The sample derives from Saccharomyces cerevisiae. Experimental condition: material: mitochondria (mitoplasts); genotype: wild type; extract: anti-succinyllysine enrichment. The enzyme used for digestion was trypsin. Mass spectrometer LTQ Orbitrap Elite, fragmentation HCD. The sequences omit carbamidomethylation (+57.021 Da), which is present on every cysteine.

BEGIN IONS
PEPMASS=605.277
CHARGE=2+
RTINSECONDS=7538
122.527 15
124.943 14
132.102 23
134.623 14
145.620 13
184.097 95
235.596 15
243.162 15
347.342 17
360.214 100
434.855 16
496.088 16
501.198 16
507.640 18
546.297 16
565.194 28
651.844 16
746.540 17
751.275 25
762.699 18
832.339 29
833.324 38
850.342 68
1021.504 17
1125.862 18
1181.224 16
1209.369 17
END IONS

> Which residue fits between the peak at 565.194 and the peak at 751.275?
Observed difference: 186.081. Matching residue: tryptophan (W). Residue mass: 186.079.

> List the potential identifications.
#1 DTSNM[Oxidation]WVK[Succinyl]I (0.90)

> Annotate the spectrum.
| m/z | ion |
|---|---|
| 132.102 | y1 |
| 360.214 | y2 |
| 501.198 | b5-CH4SO |
| 565.194 | b5 |
| 751.275 | b6 |
| 832.339 | b7-H2O |
| 850.342 | b7 |

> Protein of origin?
Cytochrome c oxidase subunit 13, mitochondrial (COX13, P32799), residues 46 to 54.

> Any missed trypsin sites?
Missed cleavages: none.

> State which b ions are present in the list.
b5, b6 and b7.

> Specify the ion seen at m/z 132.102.
It is y1 at m/z 132.102: the last residue (I), charge 1+.